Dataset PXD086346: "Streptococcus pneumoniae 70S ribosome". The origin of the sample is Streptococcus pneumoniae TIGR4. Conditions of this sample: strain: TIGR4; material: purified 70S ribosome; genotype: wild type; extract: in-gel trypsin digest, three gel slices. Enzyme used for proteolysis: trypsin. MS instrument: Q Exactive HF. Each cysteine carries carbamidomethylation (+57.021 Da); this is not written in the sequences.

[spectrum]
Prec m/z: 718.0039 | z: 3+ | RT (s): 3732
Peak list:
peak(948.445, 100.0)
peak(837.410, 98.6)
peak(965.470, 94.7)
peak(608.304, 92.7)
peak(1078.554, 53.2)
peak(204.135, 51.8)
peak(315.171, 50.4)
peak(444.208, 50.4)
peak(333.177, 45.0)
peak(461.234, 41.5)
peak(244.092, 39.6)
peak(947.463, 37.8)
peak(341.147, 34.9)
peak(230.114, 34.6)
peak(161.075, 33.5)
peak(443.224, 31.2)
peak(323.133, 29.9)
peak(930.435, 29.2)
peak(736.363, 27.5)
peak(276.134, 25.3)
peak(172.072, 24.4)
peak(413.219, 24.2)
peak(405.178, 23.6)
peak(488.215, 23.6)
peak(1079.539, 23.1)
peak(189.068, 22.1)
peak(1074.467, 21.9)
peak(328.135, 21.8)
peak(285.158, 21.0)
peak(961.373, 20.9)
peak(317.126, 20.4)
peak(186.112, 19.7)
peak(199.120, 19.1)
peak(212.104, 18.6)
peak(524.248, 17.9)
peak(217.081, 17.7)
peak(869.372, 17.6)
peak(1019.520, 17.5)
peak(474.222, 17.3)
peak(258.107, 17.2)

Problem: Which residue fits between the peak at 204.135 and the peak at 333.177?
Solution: The observed gap, 129.042, agrees with the residue mass of glutamate (E), 129.043.

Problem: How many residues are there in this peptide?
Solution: Length: 20 residues.

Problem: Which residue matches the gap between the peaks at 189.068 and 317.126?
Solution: A gap of 128.058 fits glutamine (Q), residue mass 128.059.

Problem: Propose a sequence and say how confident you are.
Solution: GMQDTEGAGNLIQTQFQEGK (0.99)

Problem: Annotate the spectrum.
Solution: y2 at 204.135, y3 at 333.177, y4 at 461.234, y5 at 608.304, y6 at 736.363, y7 at 837.410, y8 at 965.470, y9 at 1078.554, b2 at 189.068, b3 at 317.126, b10 at 961.373, y4-H2O at 443.224, y4-NH3 at 444.208, y8-H2O at 947.463, y8-NH3 at 948.445, a2 at 161.075, int. GN at 172.072, int. QT-H2O at 212.104, int. DT at 217.081, int. QT at 230.114, int. QD at 244.092, int. QE at 258.107, int. QF at 276.134, int. GNL at 285.158, int. FQE at 405.178

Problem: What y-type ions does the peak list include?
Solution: y2, y3, y4, y5, y6, y7, y8 and y9.

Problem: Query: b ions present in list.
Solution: b2, b3 and b10.

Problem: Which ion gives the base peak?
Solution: The signal at m/z 948.445 is annotated y8-NH3: the last 8 residues (QTQFQEGK), charge 1+ after loss of ammonia.